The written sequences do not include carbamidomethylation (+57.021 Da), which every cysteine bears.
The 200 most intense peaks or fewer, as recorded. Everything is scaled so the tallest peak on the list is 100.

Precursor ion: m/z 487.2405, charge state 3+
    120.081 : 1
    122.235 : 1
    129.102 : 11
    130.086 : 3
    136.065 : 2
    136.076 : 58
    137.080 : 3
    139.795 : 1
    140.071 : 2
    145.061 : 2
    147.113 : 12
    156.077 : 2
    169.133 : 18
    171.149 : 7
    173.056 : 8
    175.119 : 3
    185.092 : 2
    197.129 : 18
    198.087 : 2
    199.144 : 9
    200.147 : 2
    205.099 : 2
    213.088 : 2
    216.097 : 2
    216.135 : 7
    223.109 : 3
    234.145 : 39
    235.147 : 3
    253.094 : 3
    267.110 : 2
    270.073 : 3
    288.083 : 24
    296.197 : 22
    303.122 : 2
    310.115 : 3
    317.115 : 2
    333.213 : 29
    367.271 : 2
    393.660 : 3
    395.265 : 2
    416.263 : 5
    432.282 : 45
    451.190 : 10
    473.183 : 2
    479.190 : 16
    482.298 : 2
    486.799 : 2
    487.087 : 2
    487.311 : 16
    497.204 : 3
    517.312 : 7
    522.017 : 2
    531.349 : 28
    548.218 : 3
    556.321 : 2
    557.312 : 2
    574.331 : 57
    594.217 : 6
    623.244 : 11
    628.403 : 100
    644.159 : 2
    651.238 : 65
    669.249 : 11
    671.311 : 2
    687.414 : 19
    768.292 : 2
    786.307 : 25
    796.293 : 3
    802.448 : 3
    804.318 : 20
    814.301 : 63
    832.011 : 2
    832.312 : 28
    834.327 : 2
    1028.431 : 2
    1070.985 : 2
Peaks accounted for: 147.113 [y1+] | 234.145 [y2+] | 333.213 [y3+] | 432.282 [y4+] | 531.349 [y5+] | 628.403 [y6+] | 497.204 [b4+] | 669.249 [b6+] | 832.312 [b7+] | 1028.431 [b9+] | 129.102 [y1-H2O+] | 130.086 [y1-NH3+] | 216.135 [y2-H2O+] | 213.088 [b2-H2O+] | 479.190 [b4-H2O+] | 594.217 [b5-H2O+] | 651.238 [b6-H2O+] | 814.301 [b7-H2O+] | 804.318 [a7+] | 145.061 [int N[Deamidated]G-CO] | 169.133 [int PV-CO] | 171.149 [int VV-CO] | 173.056 [int N[Deamidated]G] | 197.129 [int PV] | 199.144 [int VV] | 253.094 [int HN[Deamidated]] | 267.110 [int EH] | 296.197 [int PVV] | 310.115 [int HN[Deamidated]G] | 395.265 [int PVVV] | 482.298 [int PVVVS] | 136.076 [immonium Y] | 137.080 [immonium Y isotope] | 200.147 [int VV isotope] | 235.147 [y2+ isotope]
Rank 1: ETEHN[Deamidated]GYPVVVSK, probability 0.98

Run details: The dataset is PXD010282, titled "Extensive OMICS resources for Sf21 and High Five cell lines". Organisms in this study: Spodoptera frugiperda and Trichoplusia ni. Recorded for this sample: strain: High Five; material: cells; extract: tryptic peptides, high pH reversed-phase prefractionated; method: MaxQuant Andromeda peak list, HCD FTMS. Digestion was done with trypsin. Note that fragments of known charge are reported as if singly charged.